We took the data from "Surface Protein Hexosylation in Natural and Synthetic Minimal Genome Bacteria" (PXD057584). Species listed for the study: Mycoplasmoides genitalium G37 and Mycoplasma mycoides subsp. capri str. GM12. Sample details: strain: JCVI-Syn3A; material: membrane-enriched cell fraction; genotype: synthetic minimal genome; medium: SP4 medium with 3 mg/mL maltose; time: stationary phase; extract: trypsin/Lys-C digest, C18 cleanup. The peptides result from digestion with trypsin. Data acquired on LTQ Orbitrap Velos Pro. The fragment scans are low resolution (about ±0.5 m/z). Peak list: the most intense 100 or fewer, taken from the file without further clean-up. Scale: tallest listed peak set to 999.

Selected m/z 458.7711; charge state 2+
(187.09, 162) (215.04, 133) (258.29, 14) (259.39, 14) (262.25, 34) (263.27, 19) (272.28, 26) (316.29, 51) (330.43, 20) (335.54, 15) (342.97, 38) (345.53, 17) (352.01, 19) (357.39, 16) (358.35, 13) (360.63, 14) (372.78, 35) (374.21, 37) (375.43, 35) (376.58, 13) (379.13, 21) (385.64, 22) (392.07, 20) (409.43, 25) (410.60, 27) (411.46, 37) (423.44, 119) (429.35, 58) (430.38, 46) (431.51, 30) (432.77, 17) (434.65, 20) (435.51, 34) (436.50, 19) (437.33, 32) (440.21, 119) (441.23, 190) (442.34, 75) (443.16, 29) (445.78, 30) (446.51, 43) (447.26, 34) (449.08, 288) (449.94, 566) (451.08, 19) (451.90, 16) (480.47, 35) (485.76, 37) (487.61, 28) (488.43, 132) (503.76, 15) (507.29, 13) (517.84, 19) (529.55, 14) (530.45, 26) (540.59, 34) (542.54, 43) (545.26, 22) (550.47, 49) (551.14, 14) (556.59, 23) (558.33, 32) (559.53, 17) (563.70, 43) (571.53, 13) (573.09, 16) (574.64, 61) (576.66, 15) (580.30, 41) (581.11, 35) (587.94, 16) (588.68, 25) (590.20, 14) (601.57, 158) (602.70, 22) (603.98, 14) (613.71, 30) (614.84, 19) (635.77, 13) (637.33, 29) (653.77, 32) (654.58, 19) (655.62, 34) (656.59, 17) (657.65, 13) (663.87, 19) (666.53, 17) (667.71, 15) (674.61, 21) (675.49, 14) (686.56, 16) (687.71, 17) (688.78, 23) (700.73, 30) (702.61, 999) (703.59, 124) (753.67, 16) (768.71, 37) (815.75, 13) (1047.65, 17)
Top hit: DVTIIIDK
Assignment confidence: 95%
Mods: none | Chemical formula: C41H73N9O14 | Calculated monoisotopic mass: 915.5277 Da | Precursor error: -0.1 ppm | Explained intensity: 48% | Backbone bonds with an ion: 5 of 7 | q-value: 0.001 | Protein match: Glucosamine-6-phosphate deaminase (nagB, Q6MSF4) | Location: 225-232 | Precursor neutral mass: 915.528 Da | Order not shown by the fragments: D1-V2, D7-K8
Peaks accounted for:
187.09,a2
215.04,b2
262.25,y2
316.29,b3
429.35,b4
449.94,parent-H2O 2+
488.43,y4
542.54,b5
601.57,y5
602.70,y5 isotope
655.62,b6
656.59,b6 isotope
702.61,y6
703.59,y6 isotope